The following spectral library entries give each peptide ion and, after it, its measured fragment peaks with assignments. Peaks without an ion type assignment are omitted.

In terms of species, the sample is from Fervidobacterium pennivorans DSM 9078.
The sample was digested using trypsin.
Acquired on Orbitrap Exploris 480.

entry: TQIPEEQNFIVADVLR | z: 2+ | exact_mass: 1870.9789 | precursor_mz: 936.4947
* m/z: 120.080; Int: 5 [immonium F]
* m/z: 175.119; Int: 7 [y1]
* m/z: 199.108; Int: 5 [PE-CO internal]
* m/z: 202.118; Int: 4 [a2]
* m/z: 212.103; Int: 4 [b2-H2O]
* m/z: 227.102; Int: 11 [PE internal]
* m/z: 230.113; Int: 100 [b2]
* m/z: 343.197; Int: 9 [b3]
* m/z: 356.144; Int: 8 [PEE internal]
* m/z: 387.271; Int: 11 [y3]
* m/z: 484.201; Int: 5 [PEEQ internal]
* m/z: 573.336; Int: 12 [y5]
* m/z: 672.402; Int: 15 [y6]
* m/z: 765.400; Int: 20 [y13²⁺]
* m/z: 785.488; Int: 13 [y7]
* m/z: 821.938; Int: 4 [y14²⁺]
* m/z: 932.557; Int: 8 [y8]
* m/z: 1046.597; Int: 13 [y9]
* m/z: 1174.656; Int: 9 [y10]
* m/z: 1303.698; Int: 11 [y11]
* m/z: 1432.752; Int: 5 [y12]
* m/z: 1529.794; Int: 74 [y13]
* m/z: 1642.885; Int: 7 [y14]
Reliability: high